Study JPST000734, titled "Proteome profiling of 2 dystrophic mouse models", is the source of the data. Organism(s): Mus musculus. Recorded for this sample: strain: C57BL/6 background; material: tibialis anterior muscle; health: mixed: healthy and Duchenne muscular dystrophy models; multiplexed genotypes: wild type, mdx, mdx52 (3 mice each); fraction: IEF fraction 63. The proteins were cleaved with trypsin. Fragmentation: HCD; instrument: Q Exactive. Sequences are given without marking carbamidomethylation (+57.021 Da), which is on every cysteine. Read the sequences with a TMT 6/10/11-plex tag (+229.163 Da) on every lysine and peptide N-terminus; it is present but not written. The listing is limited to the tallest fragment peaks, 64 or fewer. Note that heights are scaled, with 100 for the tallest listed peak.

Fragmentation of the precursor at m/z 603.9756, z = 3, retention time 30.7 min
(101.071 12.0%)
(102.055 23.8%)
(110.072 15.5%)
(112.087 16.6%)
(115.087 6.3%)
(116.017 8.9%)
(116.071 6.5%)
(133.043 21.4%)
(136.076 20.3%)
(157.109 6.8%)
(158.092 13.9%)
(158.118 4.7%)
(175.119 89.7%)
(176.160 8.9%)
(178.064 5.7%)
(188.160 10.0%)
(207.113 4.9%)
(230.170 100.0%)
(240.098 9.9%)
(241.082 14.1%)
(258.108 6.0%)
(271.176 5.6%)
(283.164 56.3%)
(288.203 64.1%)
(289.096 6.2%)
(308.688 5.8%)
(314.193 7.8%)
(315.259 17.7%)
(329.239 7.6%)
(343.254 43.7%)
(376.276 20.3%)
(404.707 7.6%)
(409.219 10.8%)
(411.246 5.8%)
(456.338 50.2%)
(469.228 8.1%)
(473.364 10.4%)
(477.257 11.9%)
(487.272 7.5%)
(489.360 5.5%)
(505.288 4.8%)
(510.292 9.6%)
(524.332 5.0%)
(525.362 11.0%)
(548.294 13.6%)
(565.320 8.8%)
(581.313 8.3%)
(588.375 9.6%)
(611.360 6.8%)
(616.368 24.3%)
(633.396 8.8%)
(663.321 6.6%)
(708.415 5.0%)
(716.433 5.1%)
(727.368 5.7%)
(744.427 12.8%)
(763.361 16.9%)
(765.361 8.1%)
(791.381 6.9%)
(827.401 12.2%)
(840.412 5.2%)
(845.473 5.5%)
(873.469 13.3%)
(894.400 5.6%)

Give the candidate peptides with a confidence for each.
ILCQEEQDAYRR
Assignment confidence: 99%

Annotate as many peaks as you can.
- 101.071: imm Q
- 102.055: imm E
- 112.087: imm R-NH3
- 133.043: imm C(cam)
- 136.076: imm Y
- 157.109: y1-H2O
- 158.092: y1-NH3
- 175.119: y1
- 230.170: tag ion
- 240.098: int(QE-H2O)
- 258.108: int(QE)
- 283.164: y4^2+
- 289.096: int(CQ)
- 314.193: y2-NH3
- 315.259: a1
- 343.254: b1
- 404.707: y6^2+
- 456.338: b2
- 469.228: y7^2+
- 477.257: y3-NH3
- 548.294: y4-NH3
- 565.320: y4
- 588.375: a3
- 616.368: b3
- 663.321: y5-NH3
- 716.433: a4
- 744.427: b4
- 791.381: y6-NH3
- 845.473: a5
- 873.469: b5

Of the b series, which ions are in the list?
b1, b2, b3, b4 and b5.

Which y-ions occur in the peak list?
y1, y4, y6 and y7.